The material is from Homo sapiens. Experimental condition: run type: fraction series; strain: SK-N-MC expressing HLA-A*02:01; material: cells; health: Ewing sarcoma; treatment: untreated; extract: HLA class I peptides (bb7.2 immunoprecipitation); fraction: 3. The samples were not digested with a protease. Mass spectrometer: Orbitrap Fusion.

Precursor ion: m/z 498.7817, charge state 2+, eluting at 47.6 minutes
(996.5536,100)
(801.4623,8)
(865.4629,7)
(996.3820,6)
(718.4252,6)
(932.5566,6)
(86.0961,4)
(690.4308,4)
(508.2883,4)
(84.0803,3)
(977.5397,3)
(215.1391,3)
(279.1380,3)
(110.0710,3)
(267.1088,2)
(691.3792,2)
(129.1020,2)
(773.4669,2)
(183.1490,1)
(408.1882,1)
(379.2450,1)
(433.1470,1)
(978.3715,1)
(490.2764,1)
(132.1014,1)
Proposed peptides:
1) KIHEPIM(+15.99)L (99%)
Elemental formula: C45H77N11O12S
Intensity explained: 85%
Bond coverage: 4 of 7
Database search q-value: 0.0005
From protein: Eukaryotic translation initiation factor 3 subunit A (EIF3A, Q14152)
Residues: 45-52
Precursor neutral mass: 995.549 Da
Peak annotations:
  132.10 y1
  279.14 y2
  379.25 b3
  508.29 b4
  718.43 b6
  865.46 b7
  215.14 y2-CH4SO
  691.38 y6-CH4SO
  801.46 b7-CH4SO
  690.43 a6
  996.55 parent
  84.08 imm. K-NH3
  86.10 imm. L/I
  110.07 imm. H